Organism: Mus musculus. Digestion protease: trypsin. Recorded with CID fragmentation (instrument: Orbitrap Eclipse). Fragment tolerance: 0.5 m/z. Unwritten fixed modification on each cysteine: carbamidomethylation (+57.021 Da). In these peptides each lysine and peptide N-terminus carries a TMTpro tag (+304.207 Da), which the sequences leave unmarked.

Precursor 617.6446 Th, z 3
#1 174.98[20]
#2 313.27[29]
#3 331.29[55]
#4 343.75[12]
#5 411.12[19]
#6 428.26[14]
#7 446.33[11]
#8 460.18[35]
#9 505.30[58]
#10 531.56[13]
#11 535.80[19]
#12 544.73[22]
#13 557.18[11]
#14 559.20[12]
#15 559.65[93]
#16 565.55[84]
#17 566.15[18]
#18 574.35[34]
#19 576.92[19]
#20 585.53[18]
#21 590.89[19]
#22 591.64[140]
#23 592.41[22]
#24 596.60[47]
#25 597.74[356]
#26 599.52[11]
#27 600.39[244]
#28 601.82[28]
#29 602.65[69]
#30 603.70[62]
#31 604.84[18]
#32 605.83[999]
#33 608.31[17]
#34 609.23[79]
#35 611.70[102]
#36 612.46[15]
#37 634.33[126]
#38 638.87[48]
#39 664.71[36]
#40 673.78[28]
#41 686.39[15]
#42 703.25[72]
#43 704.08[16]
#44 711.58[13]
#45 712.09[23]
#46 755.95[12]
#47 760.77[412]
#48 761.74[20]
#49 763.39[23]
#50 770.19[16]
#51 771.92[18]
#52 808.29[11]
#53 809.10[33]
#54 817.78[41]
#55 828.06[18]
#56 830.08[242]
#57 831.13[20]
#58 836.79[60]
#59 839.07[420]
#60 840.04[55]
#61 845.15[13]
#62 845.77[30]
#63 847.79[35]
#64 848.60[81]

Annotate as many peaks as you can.
331.29 -> y_2 +RR, 544.73 -> y_8²⁺, 609.23 -> y_9²⁺ +E, 673.78 -> y_10²⁺ +E, 505.30 -> b_2 +AE, 634.33 -> b_3 +E, 763.39 -> b_4 +E, 574.35 -> b_7²⁺ +RVE, 638.87 -> b_8²⁺ +E, 703.25 -> b_9²⁺ +E, 760.77 -> b_10²⁺ +D, 839.07 -> b_11²⁺ +R, 559.65 -> b_11³⁺, 313.27 -> y_2-H2O, 600.39 -> y_9-H2O²⁺, 565.55 -> b_7-H2O²⁺, 830.08 -> b_11-H2O²⁺, 611.70 -> prec-H2O³⁺

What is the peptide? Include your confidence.
1) AEEERVEEEDRR (99%)

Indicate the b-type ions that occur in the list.
b2, b3, b4, b7, b8, b9, b10 and b11.

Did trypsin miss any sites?
Total missed: 2 (after R5 and R11).

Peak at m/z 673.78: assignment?
The peak at m/z 673.78 belongs to y_10²⁺, i.e. the last 10 residues (EERVEEEDRR), charge 2+.